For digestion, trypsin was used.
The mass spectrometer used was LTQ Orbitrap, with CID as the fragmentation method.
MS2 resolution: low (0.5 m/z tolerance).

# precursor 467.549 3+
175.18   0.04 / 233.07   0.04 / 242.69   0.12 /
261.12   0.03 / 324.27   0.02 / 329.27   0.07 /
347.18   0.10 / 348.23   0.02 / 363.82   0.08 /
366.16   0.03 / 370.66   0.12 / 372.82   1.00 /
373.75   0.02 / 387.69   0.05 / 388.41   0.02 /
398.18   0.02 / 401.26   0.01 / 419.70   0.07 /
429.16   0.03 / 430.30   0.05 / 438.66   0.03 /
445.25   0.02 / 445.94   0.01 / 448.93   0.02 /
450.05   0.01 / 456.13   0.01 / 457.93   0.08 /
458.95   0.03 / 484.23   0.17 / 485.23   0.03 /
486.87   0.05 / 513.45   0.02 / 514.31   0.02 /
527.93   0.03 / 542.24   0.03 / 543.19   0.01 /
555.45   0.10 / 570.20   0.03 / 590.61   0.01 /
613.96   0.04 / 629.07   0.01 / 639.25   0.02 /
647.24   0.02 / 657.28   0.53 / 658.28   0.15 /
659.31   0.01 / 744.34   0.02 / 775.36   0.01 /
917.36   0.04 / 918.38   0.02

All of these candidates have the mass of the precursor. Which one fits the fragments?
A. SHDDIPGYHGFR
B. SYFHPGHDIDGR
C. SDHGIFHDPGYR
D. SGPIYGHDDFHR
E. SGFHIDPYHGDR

Choice E, SGFHIDPYHGDR. Matched b and y ions per candidate: 3 for A, 6 for B, 8 for C, 5 for D and 20 for E.

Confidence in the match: very high
Fragment assignments: y1 175.18, y4^2+ 242.69, y5^2+ 324.27, y3 347.18, y6-H2O^2+ 363.82, y9^3+ 370.66, y6^2+ 372.82, b4 429.16, y7^2+ 430.30, y4 484.23, y4 13C 485.23, y8^2+ 486.87, b9^2+ 527.93, b5 542.24, b5 13C 543.19, y9^2+ 555.45, b11^2+ 613.96, b6-H2O 639.25, y5 647.24, b6 or y11^2+ 657.28, y6 744.34, b8 917.36, b8 13C 918.38